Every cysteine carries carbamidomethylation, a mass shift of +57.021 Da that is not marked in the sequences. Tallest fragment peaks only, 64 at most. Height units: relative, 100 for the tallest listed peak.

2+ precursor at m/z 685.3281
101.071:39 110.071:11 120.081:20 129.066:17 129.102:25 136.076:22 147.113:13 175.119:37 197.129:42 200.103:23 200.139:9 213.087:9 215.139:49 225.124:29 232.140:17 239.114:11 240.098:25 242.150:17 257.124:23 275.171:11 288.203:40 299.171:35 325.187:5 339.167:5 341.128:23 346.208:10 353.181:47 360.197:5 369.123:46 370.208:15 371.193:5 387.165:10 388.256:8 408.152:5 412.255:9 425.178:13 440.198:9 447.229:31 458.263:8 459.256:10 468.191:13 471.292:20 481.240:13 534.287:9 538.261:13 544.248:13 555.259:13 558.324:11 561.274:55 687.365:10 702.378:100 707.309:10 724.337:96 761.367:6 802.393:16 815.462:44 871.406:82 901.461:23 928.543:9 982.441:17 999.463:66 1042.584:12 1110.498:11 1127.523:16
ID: ELQQFYNSQGR, confident, 99%
Modifications: none | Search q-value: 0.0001 | Source protein: Interferon regulatory factor 8 (IRF8, Q02556) | Residues: 330-340 | Protein's organism: Homo sapiens | Measured neutral mass: 1368.642 Da | Stretches of unproven order: E1-L2
Explained peaks:
101.071 39 imm. Q
110.071 11 ?
120.081 20 imm. F
129.066 17 ?
129.102 25 ?
136.076 22 imm. Y
147.113 13 ?
175.119 37 y1
197.129 42 ?
200.103 23 ?
200.139 9 ?
213.087 9 ?
215.139 49 a2
225.124 29 b2-H2O
232.140 17 y2
239.114 11 ?
240.098 25 ?
242.150 17 LQ internal
257.124 23 QQ internal
275.171 11 ?
288.203 40 ?
299.171 35 ?
325.187 5 ?
339.167 5 ?
341.128 23 ?
346.208 10 ?
353.181 47 b3-H2O
360.197 5 y3
369.123 46 ?
370.208 15 LQQ internal
371.193 5 b3
387.165 10 NSQG internal
388.256 8 ?
408.152 5 ?
412.255 9 ?
425.178 13 ?
440.198 9 ?
447.229 31 y4
458.263 8 ?
459.256 10 ?
468.191 13 ?
471.292 20 ?
481.240 13 b4-H2O
534.287 9 ?
538.261 13 ?
544.248 13 y5-NH3
555.259 13 y9-H2O^2
558.324 11 ?
561.274 55 y5
687.365 10 ?
702.378 100 ?
707.309 10 y6-NH3
724.337 96 y6
761.367 6 ?
802.393 16 ?
815.462 44 ?
871.406 82 y7
901.461 23 ?
928.543 9 ?
982.441 17 y8-NH3
999.463 66 y8
1042.584 12 ?
1110.498 11 y9-NH3
1127.523 16 y9

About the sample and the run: Sample details: material: SDS-PAGE gel band of immunoprecipitate; treatment: immunoprecipitation with monoclonal antibody; extract: antibody pull-down, in-gel digest. Digested with trypsin. Fragmented using HCD.